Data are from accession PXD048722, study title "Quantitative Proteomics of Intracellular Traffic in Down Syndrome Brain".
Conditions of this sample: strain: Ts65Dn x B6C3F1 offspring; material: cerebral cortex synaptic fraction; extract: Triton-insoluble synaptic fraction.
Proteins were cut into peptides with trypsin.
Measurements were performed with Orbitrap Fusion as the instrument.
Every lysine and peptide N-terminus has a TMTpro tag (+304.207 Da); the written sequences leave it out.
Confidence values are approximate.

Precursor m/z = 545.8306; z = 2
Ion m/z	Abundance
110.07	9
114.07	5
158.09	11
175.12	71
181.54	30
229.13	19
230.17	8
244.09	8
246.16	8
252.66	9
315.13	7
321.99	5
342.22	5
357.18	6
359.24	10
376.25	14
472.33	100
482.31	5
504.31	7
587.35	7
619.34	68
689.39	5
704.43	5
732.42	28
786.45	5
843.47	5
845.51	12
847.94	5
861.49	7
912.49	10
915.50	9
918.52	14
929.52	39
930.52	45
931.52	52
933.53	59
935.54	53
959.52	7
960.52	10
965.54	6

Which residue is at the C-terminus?
R (arginine).

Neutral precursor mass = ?
Using (m/z − 1.00728) × 2, the mass is 1089.647 Da.

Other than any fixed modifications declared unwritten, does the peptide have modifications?
No reportable modification.

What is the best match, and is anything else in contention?
AQDILAR - 0.99

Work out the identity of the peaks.
472.33 (y4), 175.12 (y1), 619.34 (b3), 732.42 (b4), 229.13 (y2-NH3), 376.25 (b1), 845.51 (b5), 158.09 (y1-NH3), 359.24 (y3), 244.09 (internal QD), 246.16 (y2), 587.35 (y5), 504.31 (b2), 357.18 (internal QDI), 342.22 (y3-NH3), 704.43 (a4)

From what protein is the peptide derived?
Sodium/potassium-transporting ATPase subunit alpha-2 (Atp1a2, Q6PIE5), residues 66 to 72.

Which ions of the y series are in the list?
y1, y2, y3, y4 and y5.